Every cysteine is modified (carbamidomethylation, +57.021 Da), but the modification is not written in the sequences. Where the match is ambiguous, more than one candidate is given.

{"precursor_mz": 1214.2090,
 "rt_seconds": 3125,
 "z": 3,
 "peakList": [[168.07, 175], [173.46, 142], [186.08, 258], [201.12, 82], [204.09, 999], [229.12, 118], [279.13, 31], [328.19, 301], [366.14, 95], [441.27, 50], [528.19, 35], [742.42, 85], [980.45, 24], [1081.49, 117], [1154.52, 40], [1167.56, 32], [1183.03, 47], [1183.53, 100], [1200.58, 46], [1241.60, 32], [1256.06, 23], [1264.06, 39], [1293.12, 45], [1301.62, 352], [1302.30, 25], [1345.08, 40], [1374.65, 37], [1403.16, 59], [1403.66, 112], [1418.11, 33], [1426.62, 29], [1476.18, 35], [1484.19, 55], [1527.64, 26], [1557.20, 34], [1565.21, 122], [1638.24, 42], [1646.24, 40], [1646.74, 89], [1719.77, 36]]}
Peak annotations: 204.09 is ox HexNAc; 1301.62 is Y1++; 328.19 is b3; 186.08 is ox HexNAc-H2O; 168.07 is ox HexNAc-2H2O; 1565.21 is Y4++; 229.12 is b2; 1403.66 is Y2++ iso1; 366.14 is ox HexHexNAc; 1646.74 is Y5++ iso1; 742.42 is y6; 201.12 is a2; 1403.16 is Y2++; 1484.19 is Y3++; 441.27 is b4; 1646.24 is Y5++; 1374.65 is Y1+Fuc++; 1476.18 is Y2+Fuc++; 528.19 is ox Hex2HexNAc; 1167.56 is y9
Putative peptide: DLVIPGWN[Glycan:HexNAc3Hex3Fuc1]SSYHCQPQITQR - high, 90%
Chemical formula: C153H238N34O66S
Calculated mass: 3639.6033 Da
Precursor error: +0.5 ppm
Bonds covered: 5 of 19

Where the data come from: Fecal and culture pellets lysed in SDS/DTT with sonication, TCA/acetone precipitation, urea resolubilisation, iodoacetamide alkylation, FASP trypsin digestion, desalting; spike-in mixes analysed by nanoLC-MS/MS (XSelect CSH C18) on Orbitrap Fusion in DDA mode. The sample: organism: mouse gut microbiome with Escherichia coli spike-in; material: feces peptides spiked with E. coli peptides; treatment: 13C-labeled E. coli peptide spike-in; dose: 2 atom% 13C. Digestion protease: trypsin. Spectra were recorded on Orbitrap Fusion using HCD fragmentation.